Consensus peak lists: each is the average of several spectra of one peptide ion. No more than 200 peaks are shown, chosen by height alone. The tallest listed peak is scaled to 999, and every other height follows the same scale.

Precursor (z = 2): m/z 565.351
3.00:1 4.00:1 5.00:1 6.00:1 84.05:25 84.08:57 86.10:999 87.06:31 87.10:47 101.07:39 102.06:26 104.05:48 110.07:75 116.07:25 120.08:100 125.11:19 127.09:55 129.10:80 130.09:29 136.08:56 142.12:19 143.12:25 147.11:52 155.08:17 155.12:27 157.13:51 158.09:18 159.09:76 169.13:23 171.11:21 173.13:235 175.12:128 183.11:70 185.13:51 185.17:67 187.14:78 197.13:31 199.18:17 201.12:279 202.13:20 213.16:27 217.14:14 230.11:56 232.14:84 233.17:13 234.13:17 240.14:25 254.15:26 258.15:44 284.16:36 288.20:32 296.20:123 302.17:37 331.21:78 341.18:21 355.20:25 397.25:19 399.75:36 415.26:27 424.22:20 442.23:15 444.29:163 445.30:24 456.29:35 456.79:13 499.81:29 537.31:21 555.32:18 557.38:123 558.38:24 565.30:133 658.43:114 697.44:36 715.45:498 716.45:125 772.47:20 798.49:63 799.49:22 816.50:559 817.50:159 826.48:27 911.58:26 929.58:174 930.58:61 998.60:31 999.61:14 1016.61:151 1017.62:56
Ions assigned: 175.12 [y1 +R]; 232.14 [y2 +G]; 331.21 [y3 +V]; 444.29 [y4 +I]; 557.38 [y5 +I]; 658.43 [y6 +T]; 715.45 [y7 +G]; 816.50 [y8 +T]; 929.58 [y9 +L]; 1016.61 [y10 +S]; 201.12 [b2 +LS]; 415.26 [b4 +LT]; 158.09 [y1-NH3]; 697.44 [y7-H2O]; 798.49 [y8-H2O]; 399.75 [y8-H2O++]; 911.58 [y9-H2O]; 456.29 [y9-H2O++]; 998.60 [y10-H2O]; 499.81 [y10-H2O++]; 183.11 [b2-H2O]; 296.20 [b3-H2O]; 397.25 [b4-H2O]; 555.32 [b6-H2O]; 173.13 [a2]; 185.17 [int. IV-CO]; 213.16 [int. IV]; 284.16 [int. SLT-H2O]; 302.17 [int. SLT]; 86.10 [Imm-L/I]; 87.10 [Imm-L/I M+1]; 202.13 [b2 M+1]; 445.30 [y4 M+1]; 456.79 [y9-H2O++ M+1]; 558.38 [y5 M+1]; 716.45 [y7 M+1]; 799.49 [y8-H2O M+1]; 817.50 [y8 M+1]; 930.58 [y9 M+1]; 999.61 [y10-H2O M+1]; 1017.62 [y10 M+1]
Sequences that fit:
  LSLTGTIIVGR | secure
Modified residues: none
Theoretical neutral mass: 1128.6867 Da
Bond coverage: 10 of 10

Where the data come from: The sample derives from Escherichia coli. MS/MS fragmentation: HCD.